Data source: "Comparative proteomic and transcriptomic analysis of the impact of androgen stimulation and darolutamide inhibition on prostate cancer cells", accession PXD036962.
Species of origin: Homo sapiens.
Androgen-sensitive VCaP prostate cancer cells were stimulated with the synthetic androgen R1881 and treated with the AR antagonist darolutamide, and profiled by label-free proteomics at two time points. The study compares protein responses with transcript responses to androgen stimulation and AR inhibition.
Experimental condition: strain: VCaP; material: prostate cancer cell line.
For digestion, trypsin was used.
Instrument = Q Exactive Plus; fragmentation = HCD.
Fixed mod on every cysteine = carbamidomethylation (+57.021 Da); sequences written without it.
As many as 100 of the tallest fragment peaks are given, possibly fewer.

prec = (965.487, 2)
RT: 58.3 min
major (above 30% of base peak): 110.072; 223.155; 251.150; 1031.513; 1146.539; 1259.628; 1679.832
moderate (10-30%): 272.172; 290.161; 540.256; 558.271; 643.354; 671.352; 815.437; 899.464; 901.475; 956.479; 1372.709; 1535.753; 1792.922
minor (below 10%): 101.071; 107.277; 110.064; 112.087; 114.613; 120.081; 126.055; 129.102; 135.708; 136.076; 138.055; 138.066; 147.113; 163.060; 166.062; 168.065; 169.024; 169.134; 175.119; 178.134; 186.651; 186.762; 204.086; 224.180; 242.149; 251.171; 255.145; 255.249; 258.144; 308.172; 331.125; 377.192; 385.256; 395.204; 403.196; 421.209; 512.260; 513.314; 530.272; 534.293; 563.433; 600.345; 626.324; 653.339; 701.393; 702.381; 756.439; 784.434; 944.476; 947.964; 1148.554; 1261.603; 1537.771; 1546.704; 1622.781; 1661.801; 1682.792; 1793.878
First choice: HLGSYLLDSENTSGALPR
Confidence: 99%
Modified residues: none; Share of listed intensity explained: 81%; Cleavages seen: 16 of 17; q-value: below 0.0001; Protein: Homeobox protein Nkx-3.1 (NKX3-1, Q99801); Residues: 98-115; Species: Homo sapiens; Precursor neutral mass: 1928.959 Da; Residues whose order the peaks leave open: G14-A15
Annotated peaks: 110.072 (imm H), 112.087 (imm R-NH3), 136.076 (imm Y), 175.119 (y1), 223.155 (a2), 242.149 (internal-GAL), 251.150 (b2), 255.145 (y2-NH3), 258.144 (internal-LGS), 272.172 (y2), 290.161 (b3-H2O), 308.172 (b3), 331.125 (internal-SEN), 377.192 (b4-H2O), 385.256 (y3), 395.204 (b4), 421.209 (internal-LGSY), 513.314 (y5), 530.272 (a5), 540.256 (b5-H2O), 558.271 (b5), 600.345 (y6), 643.354 (a6), 653.339 (b6-H2O), 671.352 (b6), 701.393 (y7), 756.439 (a7), 784.434 (b7), 815.437 (y8), 899.464 (b8), 944.476 (y9), 956.479 (parent-H2O++), 1031.513 (y10), 1146.539 (y11), 1259.628 (y12), 1372.709 (y13), 1535.753 (y14), 1661.801 (y16-H2O), 1679.832 (y16), 1792.922 (y17)